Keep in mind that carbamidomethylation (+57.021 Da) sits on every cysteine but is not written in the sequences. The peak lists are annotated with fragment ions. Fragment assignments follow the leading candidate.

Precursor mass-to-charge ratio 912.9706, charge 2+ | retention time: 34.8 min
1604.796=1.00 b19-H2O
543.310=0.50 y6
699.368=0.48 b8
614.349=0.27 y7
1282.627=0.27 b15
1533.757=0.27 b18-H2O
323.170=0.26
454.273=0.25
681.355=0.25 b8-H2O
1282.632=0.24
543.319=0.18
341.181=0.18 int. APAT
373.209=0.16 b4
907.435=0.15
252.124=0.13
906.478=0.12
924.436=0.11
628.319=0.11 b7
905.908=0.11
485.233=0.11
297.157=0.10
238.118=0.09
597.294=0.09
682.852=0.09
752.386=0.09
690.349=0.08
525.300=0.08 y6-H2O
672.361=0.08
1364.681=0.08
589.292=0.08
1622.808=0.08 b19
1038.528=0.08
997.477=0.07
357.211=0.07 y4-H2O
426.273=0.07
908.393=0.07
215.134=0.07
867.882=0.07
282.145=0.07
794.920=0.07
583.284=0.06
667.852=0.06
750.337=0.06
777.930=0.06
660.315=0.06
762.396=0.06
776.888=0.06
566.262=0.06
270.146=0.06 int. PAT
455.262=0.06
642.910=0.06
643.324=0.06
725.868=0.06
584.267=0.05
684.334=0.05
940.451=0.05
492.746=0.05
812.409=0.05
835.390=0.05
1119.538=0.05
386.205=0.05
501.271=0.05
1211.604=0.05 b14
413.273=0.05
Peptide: TIASPSAAPADASAAPATAIA (90%)
Molecular formula: C78H129N21O29; Share of listed intensity explained: 47%; Backbone bonds with an ion: 6 of 20; Organism: Caulobacter vibrioides; Neutral mass: 1823.927 Da; Order taken from the database: T1-S4, P5-A7, P9-A14, P16-A19, I20-A21

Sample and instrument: Species of origin: Caulobacter vibrioides NA1000. Sample conditions: strain: NA1000; medium: PYE. The enzyme used for digestion was trypsin. Instrument | timsTOF Pro.